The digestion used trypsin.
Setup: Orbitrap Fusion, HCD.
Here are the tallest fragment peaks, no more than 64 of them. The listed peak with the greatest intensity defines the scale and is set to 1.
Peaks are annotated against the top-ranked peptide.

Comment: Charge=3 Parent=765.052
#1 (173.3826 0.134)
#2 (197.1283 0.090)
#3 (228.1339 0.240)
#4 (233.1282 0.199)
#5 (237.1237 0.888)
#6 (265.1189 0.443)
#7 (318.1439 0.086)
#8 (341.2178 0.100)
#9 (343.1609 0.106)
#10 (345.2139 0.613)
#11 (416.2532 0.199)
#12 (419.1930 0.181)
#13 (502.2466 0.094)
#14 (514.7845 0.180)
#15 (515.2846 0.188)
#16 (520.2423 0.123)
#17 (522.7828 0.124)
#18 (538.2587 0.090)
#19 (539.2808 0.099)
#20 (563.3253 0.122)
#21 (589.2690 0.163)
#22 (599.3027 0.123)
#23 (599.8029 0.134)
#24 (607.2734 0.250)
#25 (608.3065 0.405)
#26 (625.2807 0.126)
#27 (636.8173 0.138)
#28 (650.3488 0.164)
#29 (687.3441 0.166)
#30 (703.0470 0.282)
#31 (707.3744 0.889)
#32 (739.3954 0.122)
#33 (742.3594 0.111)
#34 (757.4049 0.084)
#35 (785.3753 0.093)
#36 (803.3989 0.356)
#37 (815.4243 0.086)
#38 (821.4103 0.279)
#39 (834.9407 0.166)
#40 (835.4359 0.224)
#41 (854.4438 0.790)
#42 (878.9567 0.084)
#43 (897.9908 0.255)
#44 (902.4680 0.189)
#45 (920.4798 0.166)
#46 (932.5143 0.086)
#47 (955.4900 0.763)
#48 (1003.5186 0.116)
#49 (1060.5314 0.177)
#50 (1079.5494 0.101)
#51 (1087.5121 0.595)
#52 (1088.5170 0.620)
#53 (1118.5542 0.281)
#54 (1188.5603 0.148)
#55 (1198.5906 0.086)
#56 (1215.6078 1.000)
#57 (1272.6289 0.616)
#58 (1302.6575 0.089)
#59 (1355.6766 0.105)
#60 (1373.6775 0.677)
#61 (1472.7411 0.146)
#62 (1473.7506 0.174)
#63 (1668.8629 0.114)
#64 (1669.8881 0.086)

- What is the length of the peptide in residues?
  22 residues in total.

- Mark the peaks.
  int(PV) (197.1283); a2 (237.1237); b2 (265.1189); int(GPY) (318.1439); y3 (345.2139); y4 (416.2532); b4-H2O (419.1930); b5-H2O (520.2423); b5 (538.2587); y5 (563.3253); y11-H2O²⁺ (599.3027); y11-NH3²⁺ (599.8029); b6-H2O (607.2734); y11²⁺ (608.3065); b6 (625.2807); y12²⁺ (636.8173); y6 (650.3488); y13²⁺ (687.3441); y7 (707.3744); b8-H2O (803.3989); b8 (821.4103); y16²⁺ (834.9407); y16²⁺ 13C (835.4359); y8 (854.4438); b9-H2O (902.4680); b9 (920.4798); y9 (955.4900); b10-H2O (1003.5186); b11-H2O (1060.5314); y10 (1118.5542); y11-NH3 (1198.5906); y11 (1215.6078); y12 (1272.6289); y13-H2O (1355.6766); y13 (1373.6775); y14 (1472.7411); y14 13C (1473.7506); y16 (1668.8629)

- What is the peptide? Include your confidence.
  TYTATSPVVTGPYTFGSFAPTK
Est. probability: 0.99

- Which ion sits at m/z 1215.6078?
  The signal at m/z 1215.6078 is annotated y11: the last 11 residues (PYTFGSFAPTK), charge 1+.

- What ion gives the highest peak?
  The ion observed at m/z 1215.6078 is y11. It represents the last 11 residues (PYTFGSFAPTK), charge 1+.